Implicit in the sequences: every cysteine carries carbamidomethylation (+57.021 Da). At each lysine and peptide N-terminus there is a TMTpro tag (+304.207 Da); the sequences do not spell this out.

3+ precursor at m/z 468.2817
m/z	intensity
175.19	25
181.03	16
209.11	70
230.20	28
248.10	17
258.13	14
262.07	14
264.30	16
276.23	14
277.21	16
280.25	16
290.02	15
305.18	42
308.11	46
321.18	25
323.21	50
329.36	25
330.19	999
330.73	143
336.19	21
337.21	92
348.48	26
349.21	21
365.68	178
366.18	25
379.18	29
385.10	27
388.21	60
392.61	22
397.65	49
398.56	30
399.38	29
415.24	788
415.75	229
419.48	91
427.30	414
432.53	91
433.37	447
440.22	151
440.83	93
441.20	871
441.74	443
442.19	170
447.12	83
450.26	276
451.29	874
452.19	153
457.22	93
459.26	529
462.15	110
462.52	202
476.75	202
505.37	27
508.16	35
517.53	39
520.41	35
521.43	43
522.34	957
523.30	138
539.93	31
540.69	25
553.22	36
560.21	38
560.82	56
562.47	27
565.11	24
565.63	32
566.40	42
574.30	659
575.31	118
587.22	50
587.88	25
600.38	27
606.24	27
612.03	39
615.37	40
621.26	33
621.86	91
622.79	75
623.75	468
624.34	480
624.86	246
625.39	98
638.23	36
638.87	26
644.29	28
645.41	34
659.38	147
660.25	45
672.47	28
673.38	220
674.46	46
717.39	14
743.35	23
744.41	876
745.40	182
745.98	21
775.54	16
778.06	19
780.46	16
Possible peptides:
1) GPDVAHAK [0.99]
PTMs: only the fixed ones
Cleavages seen: 6 of 7
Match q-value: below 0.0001
Protein: Integrin-like protein (KY5_3500, A0A291QAD1)
Residues: 74-81
Order taken from the database: G1-P2
Marked peaks:
m/z 330.19: y3^2+
m/z 337.21: b4^2+
m/z 365.68: y4^2+
m/z 415.24: y5^2+
m/z 433.37: y1-18
m/z 441.20: b6^2+
m/z 451.29: y1
m/z 452.19: y1 isotope
m/z 459.26: b2
m/z 462.52: precursor-18^3+
m/z 476.75: b7^2+
m/z 522.34: y2
m/z 523.30: y2 isotope
m/z 574.30: b3
m/z 575.31: b3 isotope
m/z 659.38: y3
m/z 660.25: y3 isotope
m/z 673.38: b4
m/z 674.46: b4 isotope
m/z 744.41: b5
m/z 745.40: b5 isotope

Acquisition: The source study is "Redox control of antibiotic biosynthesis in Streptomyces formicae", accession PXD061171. The sample was taken from Streptomyces formicae. Conditions of this sample: material: whole-cell biomass; medium: SFM agar; time: 5 days growth. Enzyme: trypsin. MS/MS on Orbitrap Eclipse, fragmentation by CID. The fragment scans are low resolution (about ±0.5 m/z).